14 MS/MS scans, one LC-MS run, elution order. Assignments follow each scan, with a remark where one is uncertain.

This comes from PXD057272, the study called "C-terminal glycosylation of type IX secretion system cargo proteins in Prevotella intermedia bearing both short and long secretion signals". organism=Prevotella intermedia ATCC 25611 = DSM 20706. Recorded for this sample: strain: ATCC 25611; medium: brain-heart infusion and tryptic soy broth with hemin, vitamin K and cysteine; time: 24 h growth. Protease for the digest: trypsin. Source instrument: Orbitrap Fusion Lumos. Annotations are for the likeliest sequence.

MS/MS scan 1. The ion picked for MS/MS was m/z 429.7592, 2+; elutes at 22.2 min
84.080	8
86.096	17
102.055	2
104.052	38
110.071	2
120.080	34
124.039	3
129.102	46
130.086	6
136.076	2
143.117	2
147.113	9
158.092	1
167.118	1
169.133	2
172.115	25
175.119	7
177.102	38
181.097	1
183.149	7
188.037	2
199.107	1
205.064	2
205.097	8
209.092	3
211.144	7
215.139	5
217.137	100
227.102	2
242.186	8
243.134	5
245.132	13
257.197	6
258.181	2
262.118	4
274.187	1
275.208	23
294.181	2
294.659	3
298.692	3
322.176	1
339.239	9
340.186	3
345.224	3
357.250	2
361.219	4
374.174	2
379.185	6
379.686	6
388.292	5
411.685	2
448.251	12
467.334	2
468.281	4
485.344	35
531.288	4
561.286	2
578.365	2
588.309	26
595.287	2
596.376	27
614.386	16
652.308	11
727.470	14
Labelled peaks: 84.08: immonium K-NH3 | 86.10: immonium L/I | 102.06: immonium E | 104.05: immonium M | 129.10: y1-H2O | 130.09: y1-NH3 | 147.11: y1 | 183.15: int PI-CO | 199.11: int EP-CO | 209.09: int EP-H2O | 211.14: int PI | 215.14: int IE-CO | 217.14: a2 | 227.10: int EP | 242.19: int IK | 243.13: int IE | 245.13: b2 | 257.20: y2-H2O | 258.18: y2-NH3 | 275.21: y2 | 298.69: y5-H2O++ | 322.18: int IEP-H2O | 339.24: int PIK | 340.19: int IEP | 374.17: b3 | 388.29: y3 | 467.33: y4-H2O | 468.28: int EPIK | 485.34: y4 | 596.38: y5-H2O | 614.39: y5 | 727.47: y6
Candidates:
#1 MIEPIKK - confident
Likely co-fragmented peptide: GFGM(+15.99)SSVR, 2+, precursor 428.70. Ions: 175.12: y1 | 205.10: b2 | 262.12: b3 | 274.19: y2 | 361.22: y3 | 448.25: y4 | 595.29: y5 | 652.31: y6

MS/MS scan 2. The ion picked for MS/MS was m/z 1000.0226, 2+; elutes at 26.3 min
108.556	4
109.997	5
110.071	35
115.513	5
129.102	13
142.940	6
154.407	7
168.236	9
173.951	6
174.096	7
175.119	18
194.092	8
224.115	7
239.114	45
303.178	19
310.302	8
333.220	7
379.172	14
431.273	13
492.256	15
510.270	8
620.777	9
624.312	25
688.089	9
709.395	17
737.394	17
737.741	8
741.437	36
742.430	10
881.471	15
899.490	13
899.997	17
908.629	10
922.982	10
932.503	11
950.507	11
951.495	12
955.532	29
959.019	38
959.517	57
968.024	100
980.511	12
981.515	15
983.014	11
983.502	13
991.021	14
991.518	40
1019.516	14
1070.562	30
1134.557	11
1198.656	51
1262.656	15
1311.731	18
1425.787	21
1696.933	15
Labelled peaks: 110.07: immonium H | 175.12: y1 | 239.11: b2 | 303.18: y3 | 379.17: b4-H2O | 431.27: y4 | 492.26: b5-H2O | 510.27: b5 | 624.31: b6 | 709.40: a7 | 737.39: b7 | 741.44: y7-CH4SO | 922.98: y17-NH3++ | 955.53: y9-CH4SO | 968.02: precursor-CH4SO++ | 980.51: b9 | 991.02: precursor-H2O++ | 991.52: precursor-NH3++ | 1070.56: y10-CH4SO | 1134.56: y10 | 1198.66: y11-CH4SO | 1262.66: y11 | 1311.73: y12-CH4SO | 1425.79: y13-CH4SO | 1696.93: y16-CH4SO
Candidates:
#1 HTGTLNIKDVDM(+15.99)NIKGAR - confident

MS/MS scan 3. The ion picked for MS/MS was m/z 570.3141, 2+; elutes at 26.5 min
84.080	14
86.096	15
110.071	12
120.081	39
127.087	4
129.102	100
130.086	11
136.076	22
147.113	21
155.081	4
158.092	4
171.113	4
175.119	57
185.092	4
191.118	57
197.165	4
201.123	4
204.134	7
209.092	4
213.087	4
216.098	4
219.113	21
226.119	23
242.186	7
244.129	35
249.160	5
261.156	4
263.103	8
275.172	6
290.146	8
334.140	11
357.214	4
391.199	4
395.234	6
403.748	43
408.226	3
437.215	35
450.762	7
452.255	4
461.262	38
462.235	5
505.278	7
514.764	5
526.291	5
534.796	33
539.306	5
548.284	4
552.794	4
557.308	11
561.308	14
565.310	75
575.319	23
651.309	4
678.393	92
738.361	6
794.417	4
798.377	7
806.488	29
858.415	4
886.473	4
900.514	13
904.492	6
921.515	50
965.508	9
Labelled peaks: 84.08: immonium K-NH3 | 86.10: immonium L/I | 120.08: immonium F | 158.09: y1-NH3 | 175.12: y1 | 191.12: a2 | 219.11: b2 | 242.19: int KL | 244.13: int DK | 263.10: int FD | 290.15: y2 | 334.14: b3 | 357.21: int DKL | 391.20: int FDK | 395.23: y6-NH3++ | 403.75: y6++ | 437.22: y3 | 452.26: y7-H2O++ | 461.26: y7++ | 462.24: b4 | 534.80: y8++ | 548.28: y4-NH3 | 557.31: b5-H2O | 561.31: precursor-H2O++ | 565.31: y4 | 575.32: b5 | 678.39: y5 | 806.49: y6 | 904.49: y7-NH3 | 921.52: y7 | 965.51: b8
Candidates:
#1 AFDKLKFDR - confident

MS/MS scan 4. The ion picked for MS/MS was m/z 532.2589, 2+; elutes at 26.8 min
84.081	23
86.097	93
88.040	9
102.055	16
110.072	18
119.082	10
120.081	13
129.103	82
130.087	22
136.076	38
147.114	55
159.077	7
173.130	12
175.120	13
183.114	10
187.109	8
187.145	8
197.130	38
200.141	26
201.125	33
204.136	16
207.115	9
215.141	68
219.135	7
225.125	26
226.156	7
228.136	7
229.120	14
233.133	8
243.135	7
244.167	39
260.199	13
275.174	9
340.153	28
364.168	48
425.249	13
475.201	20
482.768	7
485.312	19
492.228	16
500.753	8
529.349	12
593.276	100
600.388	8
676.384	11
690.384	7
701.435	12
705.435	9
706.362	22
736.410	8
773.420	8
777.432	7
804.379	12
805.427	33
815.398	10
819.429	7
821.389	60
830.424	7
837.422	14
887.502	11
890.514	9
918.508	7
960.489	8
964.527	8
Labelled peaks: 84.08: immonium K-NH3 | 86.10: immonium L/I | 88.04: immonium D | 102.06: a1 | 129.10: y1-H2O | 130.09: y1-NH3 | 147.11: y1 | 187.11: y2-NH3 | 201.13: int LD-CO | 204.14: y2 | 215.14: a2 | 225.13: b2-H2O | 229.12: int LD | 243.14: b2 | 340.15: b3-H2O | 364.17: y3 | 475.20: y4-NH3 | 492.23: y4 | 593.28: y5 | 706.36: y6 | 821.39: y7
Candidates:
#1 ELDITQC(+57.02)GK - confident
Likely co-fragmented peptide: SSGETAGILAR, 2+, precursor 531.28. Ions: 175.12: y1 | 529.35: y5 | 600.39: y6 | 701.44: y7 | 887.50: y9

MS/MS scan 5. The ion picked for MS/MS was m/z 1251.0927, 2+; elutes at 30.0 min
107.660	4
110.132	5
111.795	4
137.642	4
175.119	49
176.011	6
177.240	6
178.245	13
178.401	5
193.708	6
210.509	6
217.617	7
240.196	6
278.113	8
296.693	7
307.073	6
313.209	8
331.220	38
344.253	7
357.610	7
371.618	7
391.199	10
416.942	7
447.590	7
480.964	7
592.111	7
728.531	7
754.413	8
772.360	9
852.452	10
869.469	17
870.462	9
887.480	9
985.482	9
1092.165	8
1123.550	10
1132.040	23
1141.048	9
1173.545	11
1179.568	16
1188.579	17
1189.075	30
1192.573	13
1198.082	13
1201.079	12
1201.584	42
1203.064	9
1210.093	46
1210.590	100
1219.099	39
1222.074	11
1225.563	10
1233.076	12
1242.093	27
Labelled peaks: 175.12: y1 | 278.11: b2 | 313.21: y2-H2O | 331.22: y2 | 391.20: b3 | 772.36: b7-NH3 | 869.47: y7-H2O | 887.48: y7 | 985.48: y8-NH3 | 1219.10: precursor-CH4SO++ | 1242.09: precursor-H2O++
Candidates:
#1 NYIANNVM(+15.99)TYGEIDSRPTDRR - fairly confident

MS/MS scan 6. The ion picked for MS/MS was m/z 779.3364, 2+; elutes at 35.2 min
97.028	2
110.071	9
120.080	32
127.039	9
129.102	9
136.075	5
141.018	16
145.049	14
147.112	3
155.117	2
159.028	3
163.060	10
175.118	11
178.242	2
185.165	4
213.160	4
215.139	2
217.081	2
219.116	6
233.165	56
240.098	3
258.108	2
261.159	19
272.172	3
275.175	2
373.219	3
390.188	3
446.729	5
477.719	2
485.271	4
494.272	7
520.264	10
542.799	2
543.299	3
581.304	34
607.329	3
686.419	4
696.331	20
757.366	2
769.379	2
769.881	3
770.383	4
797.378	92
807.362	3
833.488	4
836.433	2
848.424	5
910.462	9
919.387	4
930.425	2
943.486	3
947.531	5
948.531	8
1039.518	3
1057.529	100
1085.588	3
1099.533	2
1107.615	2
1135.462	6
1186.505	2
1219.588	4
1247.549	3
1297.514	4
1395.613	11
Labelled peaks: 175.12: y1 | 219.12: a2 | 930.43: y7-CH4SO | 1247.55: y10-CH4SO
Candidates:
#1 M(+15.99)VDTTDEWIM(+15.99)ER - tentative

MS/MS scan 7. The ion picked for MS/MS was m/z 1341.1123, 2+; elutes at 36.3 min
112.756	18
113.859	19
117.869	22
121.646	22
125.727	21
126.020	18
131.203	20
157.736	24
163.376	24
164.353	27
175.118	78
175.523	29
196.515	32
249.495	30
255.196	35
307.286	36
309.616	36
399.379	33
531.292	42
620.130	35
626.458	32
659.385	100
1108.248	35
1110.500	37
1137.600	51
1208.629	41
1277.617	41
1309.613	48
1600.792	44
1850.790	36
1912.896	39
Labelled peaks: 175.12: y1 | 531.29: y4 | 659.39: y5 | 1137.60: y9 | 1208.63: y10 | 1600.79: y14
Candidates:
#1 TNGSM(+15.99)IAM(+15.99)ENGTAYAYSIDKLQDR - fairly confident

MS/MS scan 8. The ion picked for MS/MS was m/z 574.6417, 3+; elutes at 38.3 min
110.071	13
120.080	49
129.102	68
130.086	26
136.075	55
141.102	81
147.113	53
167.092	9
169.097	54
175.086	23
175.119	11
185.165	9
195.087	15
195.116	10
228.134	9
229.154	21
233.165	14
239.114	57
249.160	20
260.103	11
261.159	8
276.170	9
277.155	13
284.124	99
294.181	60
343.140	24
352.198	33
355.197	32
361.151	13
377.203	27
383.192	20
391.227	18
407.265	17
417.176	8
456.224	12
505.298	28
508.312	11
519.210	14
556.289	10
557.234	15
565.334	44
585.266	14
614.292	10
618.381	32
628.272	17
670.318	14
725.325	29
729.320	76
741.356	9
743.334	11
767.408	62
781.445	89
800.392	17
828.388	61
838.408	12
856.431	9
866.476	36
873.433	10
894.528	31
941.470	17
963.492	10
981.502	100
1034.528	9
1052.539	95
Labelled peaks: 110.07: immonium H | 120.08: immonium F | 129.10: y1-H2O | 130.09: y1-NH3 | 136.08: immonium Y | 147.11: y1 | 239.11: b2 | 352.20: b3 | 377.20: y3 | 391.23: y6++ | 505.30: y4 | 614.29: b5 | 618.38: y5 | 729.32: b6 | 781.45: y6 | 800.39: a7 | 828.39: b7 | 894.53: y7 | 941.47: b8
Candidates:
#1 THLFDDVIYLKTEK - confident

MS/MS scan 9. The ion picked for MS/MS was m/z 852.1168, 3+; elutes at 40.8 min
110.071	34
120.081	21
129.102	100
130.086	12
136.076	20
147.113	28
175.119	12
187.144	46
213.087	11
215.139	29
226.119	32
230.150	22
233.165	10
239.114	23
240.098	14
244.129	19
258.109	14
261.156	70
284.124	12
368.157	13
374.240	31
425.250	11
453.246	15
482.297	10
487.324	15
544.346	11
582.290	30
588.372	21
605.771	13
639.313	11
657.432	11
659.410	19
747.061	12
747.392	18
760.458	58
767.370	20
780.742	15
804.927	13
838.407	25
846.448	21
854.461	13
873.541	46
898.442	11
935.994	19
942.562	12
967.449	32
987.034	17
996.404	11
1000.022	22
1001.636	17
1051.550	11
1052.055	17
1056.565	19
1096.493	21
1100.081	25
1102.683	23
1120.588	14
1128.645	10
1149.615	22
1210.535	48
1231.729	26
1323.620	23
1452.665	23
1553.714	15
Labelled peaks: 110.07: immonium H | 129.10: y1-H2O | 130.09: y1-NH3 | 147.11: y1 | 187.14: a2 | 215.14: b2 | 230.15: int TK | 239.11: int TH | 244.13: y2-NH3 | 261.16: y2 | 368.16: int THE | 374.24: y3 | 425.25: a4 | 453.25: b4 | 487.32: y4 | 582.29: b5 | 588.37: y5 | 605.77: b11++ | 639.31: b6 | 659.41: y6 | 747.06: y20+++ | 747.39: y20+++ 13C | 760.46: y7 | 767.37: b7 | 780.74: y21+++ | 838.41: b8 | 846.45: precursor-NH3+++ | 873.54: y8 | 967.45: b9 | 987.03: y18++ | 1001.64: y9 | 1051.55: y19++ | 1052.06: y19++ 13C | 1096.49: b10 | 1102.68: y10 | 1210.54: b11 | 1231.73: y11 | 1323.62: b12 | 1452.67: b13 | 1553.71: b14
Candidates:
#1 TLTHEGQAEENIETKITATLLNK - confident

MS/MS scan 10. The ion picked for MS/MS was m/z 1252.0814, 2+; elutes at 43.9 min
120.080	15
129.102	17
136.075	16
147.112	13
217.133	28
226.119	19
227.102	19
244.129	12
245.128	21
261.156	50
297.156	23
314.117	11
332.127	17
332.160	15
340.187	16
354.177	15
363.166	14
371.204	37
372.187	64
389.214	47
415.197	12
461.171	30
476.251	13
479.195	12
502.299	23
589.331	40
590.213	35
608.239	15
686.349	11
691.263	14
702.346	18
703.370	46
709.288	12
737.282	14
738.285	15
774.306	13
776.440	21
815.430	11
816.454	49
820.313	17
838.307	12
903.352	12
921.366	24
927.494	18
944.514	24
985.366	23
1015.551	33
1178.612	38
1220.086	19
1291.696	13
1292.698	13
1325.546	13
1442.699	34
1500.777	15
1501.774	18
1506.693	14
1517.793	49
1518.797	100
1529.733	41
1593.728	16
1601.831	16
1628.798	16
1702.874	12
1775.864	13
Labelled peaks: 120.08: immonium F | 129.10: y1-H2O | 136.08: immonium Y | 147.11: y1 | 217.13: a2 | 244.13: y2-H2O | 245.13: b2 | 314.12: int PSM(+15.99)-H2O | 332.13: int PSM(+15.99) | 332.16: b3 | 340.19: int PEI | 363.17: int YAQ | 372.19: y3-H2O | 415.20: b4-CH4SO | 461.17: int PSM(+15.99)E | 476.25: int IYAQ | 479.20: b4 | 590.21: int PSM(+15.99)EE | 608.24: b5 | 686.35: y6-H2O | 691.26: int PSM(+15.99)EET | 702.35: int PEIYAQ | 709.29: a6 | 737.28: b6 | 820.31: b7-H2O | 921.37: b8-CH4SO | 927.49: y8-H2O | 985.37: b8 | 1500.78: y13-H2O | 1501.77: y13-H2O 13C | 1702.87: y15-CH4SO
Candidates:
#1 FPSM(+15.99)EETM(+15.99)PEIYAQLNSIQDK - fairly confident

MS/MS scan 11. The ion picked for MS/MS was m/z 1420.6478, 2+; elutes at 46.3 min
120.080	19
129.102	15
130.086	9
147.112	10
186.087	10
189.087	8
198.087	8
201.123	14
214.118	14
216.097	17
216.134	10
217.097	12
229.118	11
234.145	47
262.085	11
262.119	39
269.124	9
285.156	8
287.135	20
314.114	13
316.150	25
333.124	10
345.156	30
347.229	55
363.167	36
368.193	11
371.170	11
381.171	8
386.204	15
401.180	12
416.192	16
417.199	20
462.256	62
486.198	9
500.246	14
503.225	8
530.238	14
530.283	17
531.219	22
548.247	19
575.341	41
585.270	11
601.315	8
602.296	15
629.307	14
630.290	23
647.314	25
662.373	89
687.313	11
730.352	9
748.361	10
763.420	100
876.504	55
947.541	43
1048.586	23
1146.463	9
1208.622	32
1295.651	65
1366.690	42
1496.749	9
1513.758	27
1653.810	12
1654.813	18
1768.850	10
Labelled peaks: 120.08: immonium F | 129.10: y1-H2O | 130.09: y1-NH3 | 147.11: y1 | 186.09: int AN | 189.09: int TS | 198.09: int NT-H2O | 201.12: int VT | 214.12: int NV | 216.10: int NT | 216.13: y2-H2O | 229.12: int LD | 234.15: y2 | 262.09: int NM(+15.99) | 262.12: b2 | 269.12: int NTA-H2O | 285.16: int ANV | 287.14: int NTA | 316.15: int SLD | 333.12: int C(+57.02)TA | 345.16: b3-H2O | 347.23: y3 | 363.17: b3 | 386.20: int TANV | 401.18: int NTAN | 416.19: b4-H2O | 417.20: int TSLD | 462.26: y4 | 530.24: b5-H2O | 531.22: b5-NH3 | 548.25: b5 | 575.34: y5 | 629.31: b6-H2O | 630.29: b6-NH3 | 647.31: b6 | 662.37: y6 | 730.35: b7-H2O | 748.36: b7 | 763.42: y7 | 876.50: y8 | 947.54: y9 | 1048.59: y10 | 1208.62: y11 | 1295.65: y12 | 1366.69: y13 | 1513.76: y14 | 1653.81: y16-CH4SO | 1654.81: y16-CH4SO 13C
Candidates:
#1 FNTANVTNM(+15.99)NGM(+15.99)FASC(+57.02)TALTSLDLSK - confident

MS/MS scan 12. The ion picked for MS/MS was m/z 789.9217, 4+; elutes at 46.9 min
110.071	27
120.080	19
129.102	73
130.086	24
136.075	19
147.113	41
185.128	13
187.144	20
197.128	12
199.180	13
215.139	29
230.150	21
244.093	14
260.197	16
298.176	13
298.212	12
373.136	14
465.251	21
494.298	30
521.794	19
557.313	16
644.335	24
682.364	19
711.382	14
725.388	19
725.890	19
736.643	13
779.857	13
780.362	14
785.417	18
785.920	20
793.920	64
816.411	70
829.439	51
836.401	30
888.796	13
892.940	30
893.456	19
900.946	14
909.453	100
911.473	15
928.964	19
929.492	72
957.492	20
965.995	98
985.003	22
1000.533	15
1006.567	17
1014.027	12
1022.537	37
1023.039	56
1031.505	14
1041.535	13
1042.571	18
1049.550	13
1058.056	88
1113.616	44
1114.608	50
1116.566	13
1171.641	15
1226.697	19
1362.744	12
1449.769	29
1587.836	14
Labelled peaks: 110.07: immonium H | 129.10: y1-H2O | 130.09: y1-NH3 | 136.08: immonium Y | 147.11: y1 | 185.13: int LA | 187.14: a2 | 197.13: b2-H2O | 215.14: b2 | 230.15: int TK | 244.09: int EN | 260.20: y2 | 298.18: b3-H2O | 298.21: int LLA | 373.14: int ENE | 465.25: b8++ | 494.30: y4 | 521.79: b9++ | 557.31: b10++ | 644.34: y16+++ | 725.39: y12++ | 725.89: y12++ 13C | 785.42: precursor-H2O++++ | 793.92: y13++ | 816.41: b7 | 829.44: y14++ | 900.95: y15-NH3++ | 909.45: y15++ | 929.49: b8 | 966.00: y16++ | 1006.57: y8 | 1014.03: y17-NH3++ | 1022.54: y17++ | 1023.04: y17++ 13C | 1042.57: b9 | 1049.55: y18-NH3++ | 1058.06: y18++ | 1113.62: b10 | 1114.61: y19++ | 1226.70: b11 | 1362.74: y11 | 1449.77: y12
Candidates:
#1 LTTKENELLALLC(+57.02)AHSNEILQRDYALK - confident

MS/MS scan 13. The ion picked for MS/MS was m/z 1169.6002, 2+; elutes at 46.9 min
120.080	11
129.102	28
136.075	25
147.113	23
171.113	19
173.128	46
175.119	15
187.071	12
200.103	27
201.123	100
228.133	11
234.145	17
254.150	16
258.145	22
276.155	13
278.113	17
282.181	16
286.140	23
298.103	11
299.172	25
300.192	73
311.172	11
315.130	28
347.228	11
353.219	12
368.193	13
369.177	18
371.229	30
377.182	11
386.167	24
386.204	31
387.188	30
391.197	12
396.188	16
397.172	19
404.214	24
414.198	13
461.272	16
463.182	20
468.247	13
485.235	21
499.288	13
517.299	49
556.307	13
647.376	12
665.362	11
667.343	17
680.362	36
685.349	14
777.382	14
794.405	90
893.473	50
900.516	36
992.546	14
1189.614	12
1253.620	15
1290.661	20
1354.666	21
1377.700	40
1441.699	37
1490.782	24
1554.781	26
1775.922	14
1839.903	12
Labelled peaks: 129.10: y1-H2O | 136.08: immonium Y | 147.11: y1 | 171.11: int VA | 173.13: a2 | 187.07: int GE | 200.10: int AQ | 201.12: b2 | 258.15: y2-H2O | 276.16: y2 | 278.11: int NY | 282.18: b3-H2O | 286.14: int GEV | 299.17: int VAQ | 300.19: b3 | 315.13: int QGE | 353.22: b4-H2O | 371.23: b4 | 377.18: int VNY | 386.17: int AQGE | 386.20: y3-H2O | 387.19: y3-NH3 | 391.20: int NYL | 404.21: y3 | 414.20: int QGEV | 499.29: b5 | 517.30: y4 | 556.31: b6 | 667.34: b7-H2O | 680.36: y5 | 685.35: b7 | 777.38: y6-NH3 | 794.41: y6 | 893.47: y7 | 992.55: y8 | 1189.61: y10-CH4SO | 1253.62: y10 | 1290.66: y11-CH4SO | 1354.67: y11 | 1377.70: y12-CH4SO | 1441.70: y12 | 1490.78: y13-CH4SO | 1554.78: y13 | 1775.92: y16-CH4SO | 1839.90: y16
Candidates:
#1 SIVAQGEVLSTNM(+15.99)VVNYLQEK - confident

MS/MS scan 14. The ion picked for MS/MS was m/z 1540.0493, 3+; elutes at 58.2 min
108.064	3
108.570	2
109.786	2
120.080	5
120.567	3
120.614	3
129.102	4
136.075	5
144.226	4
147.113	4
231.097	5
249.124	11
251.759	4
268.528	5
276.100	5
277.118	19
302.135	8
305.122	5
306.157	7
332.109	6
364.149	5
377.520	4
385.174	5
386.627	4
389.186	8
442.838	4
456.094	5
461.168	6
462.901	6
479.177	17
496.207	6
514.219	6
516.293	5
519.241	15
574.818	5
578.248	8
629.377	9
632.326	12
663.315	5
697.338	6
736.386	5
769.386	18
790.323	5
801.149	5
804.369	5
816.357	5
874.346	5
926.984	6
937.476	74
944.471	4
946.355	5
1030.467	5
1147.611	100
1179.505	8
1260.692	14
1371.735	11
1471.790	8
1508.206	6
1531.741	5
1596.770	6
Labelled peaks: 120.08: immonium F | 129.10: y1-H2O | 147.11: y1 | 231.10: int TE | 249.12: a2 | 276.10: int M(+15.99)Q | 277.12: b2 | 302.14: int SDV | 306.16: int PAH | 332.11: int ESD | 364.15: b3 | 389.19: int IM(+15.99)Q | 461.17: b4-H2O | 479.18: b4 | 516.29: int PLPAH | 519.24: y4 | 578.25: b5 | 629.38: int PLPAHI | 632.33: y5 | 663.32: int PAHIDE | 769.39: y6 | 790.32: b7-H2O | 926.98: y16++ | 937.48: y8 | 1147.61: y10 | 1179.51: b10 | 1260.69: y11 | 1371.74: y12-NH3 | 1471.79: y13-CH4SO
Candidates:
#1 FESDVTEEELLAC(+57.02)VDKLNNDDDVDGFIM(+15.99)QLPLPAHIDEQK - fairly confident